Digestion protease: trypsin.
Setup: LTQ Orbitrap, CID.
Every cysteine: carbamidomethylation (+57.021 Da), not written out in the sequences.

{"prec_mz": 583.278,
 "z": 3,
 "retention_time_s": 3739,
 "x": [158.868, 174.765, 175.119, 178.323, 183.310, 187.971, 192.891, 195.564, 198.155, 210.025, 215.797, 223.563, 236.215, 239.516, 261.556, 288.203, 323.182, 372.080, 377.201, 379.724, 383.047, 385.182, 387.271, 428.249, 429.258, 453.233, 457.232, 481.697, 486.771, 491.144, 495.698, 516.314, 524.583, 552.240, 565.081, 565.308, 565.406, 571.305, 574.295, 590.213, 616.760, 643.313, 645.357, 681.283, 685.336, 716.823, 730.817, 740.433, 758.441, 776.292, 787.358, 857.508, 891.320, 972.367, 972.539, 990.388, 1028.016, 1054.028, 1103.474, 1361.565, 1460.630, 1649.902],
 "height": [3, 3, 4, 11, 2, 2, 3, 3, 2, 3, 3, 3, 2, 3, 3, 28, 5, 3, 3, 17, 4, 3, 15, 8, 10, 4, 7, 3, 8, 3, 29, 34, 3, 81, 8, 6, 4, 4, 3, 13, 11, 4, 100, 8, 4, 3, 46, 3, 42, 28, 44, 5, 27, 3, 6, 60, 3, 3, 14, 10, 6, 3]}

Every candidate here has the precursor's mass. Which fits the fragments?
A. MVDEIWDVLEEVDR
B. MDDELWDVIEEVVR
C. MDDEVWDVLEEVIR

Option C: MDDEVWDVLEEVIR. Count the b and y ions that match: 1 for A, 2 for B and 20 for C.

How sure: almost certain
Annotated peaks: 645.357: y5; 990.388: b8; 758.441: y6; 516.314: y4; 776.292: b6; 288.203: y2; 891.320: b7; 379.724: y6^2; 387.271: y3; 1103.474: b9; 590.213: b5; 1361.565: b11; 429.258: y7^2; 486.771: y8^2; 457.232: DVLE internal; 972.539: y8; 1460.630: b12; 857.508: y7; 323.182: y5^2; 175.119: y1; 491.144: b4; 740.433: y6-H2O